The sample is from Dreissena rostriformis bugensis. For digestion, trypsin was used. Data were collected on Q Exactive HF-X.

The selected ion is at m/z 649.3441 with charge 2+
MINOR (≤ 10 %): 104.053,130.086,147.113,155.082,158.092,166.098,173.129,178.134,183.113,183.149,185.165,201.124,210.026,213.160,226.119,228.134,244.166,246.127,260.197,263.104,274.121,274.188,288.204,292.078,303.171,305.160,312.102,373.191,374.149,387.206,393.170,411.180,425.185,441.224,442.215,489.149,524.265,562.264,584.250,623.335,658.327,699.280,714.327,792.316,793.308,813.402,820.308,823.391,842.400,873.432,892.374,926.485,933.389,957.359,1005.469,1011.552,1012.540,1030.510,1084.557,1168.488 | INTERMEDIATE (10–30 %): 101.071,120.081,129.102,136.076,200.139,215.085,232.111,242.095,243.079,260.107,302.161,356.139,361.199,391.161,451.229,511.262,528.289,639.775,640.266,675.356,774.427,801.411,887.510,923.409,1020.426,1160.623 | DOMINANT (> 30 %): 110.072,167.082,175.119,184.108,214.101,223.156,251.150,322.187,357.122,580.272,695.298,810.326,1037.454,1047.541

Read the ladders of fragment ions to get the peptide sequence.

Converting the precursor at m/z 649.3441 (2+) to neutral mass gives 1296.674 Da.

Reading the y ions from the C-terminus, with water plus a proton (19.018) as the start:
y1 175.119: +156.101 = R
y 528.289: +353.170 = a gap, not read here
y 675.356: +147.067 = F
y 774.427: +99.071 = V
y 887.510: +113.083 = L/I
y 1047.541: +160.031 = C(+57.02)
y 1160.623: +113.082 = L/I
Delta (MH+ - last y): 137.06 = H

With a proton (1.007) as the starting point, the b ladder from the N-terminus reads:
b2 251.150: +250.143 = a mass that would fit H + L/I
b3 411.180: +160.030 = C(+57.02)
b4 524.265: +113.085 = L/I
b5 623.335: +99.070 = V

From these steps alone: HLC(cam)LVF[gap 353.170]R. L stands for leucine or isoleucine, which have the same mass.

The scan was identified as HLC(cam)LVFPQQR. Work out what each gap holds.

353.170 Da is PQQ, whose residues add up to 353.170.
Calculated mass 1296.676 Da; observed 1296.674 Da.

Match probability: 0.99
Identified fragments: 101.07 (imm(Q)) | 110.07 (imm(H)) | 120.08 (imm(F)) | 158.09 (y1-NH3) | 175.12 (y1) | 223.16 (a2) | 251.15 (b2) | 373.19 (int. C(cam)LV) | 387.21 (int. LC(cam)L) | 393.17 (b3-H2O) | 411.18 (b3) | 511.26 (y4-NH3) | 524.27 (b4) | 528.29 (y4) | 623.34 (b5) | 658.33 (y5-NH3) | 675.36 (y5) | 774.43 (y6) | 887.51 (y7) | 1030.51 (y8-NH3) | 1047.54 (y8) | 1160.62 (y9)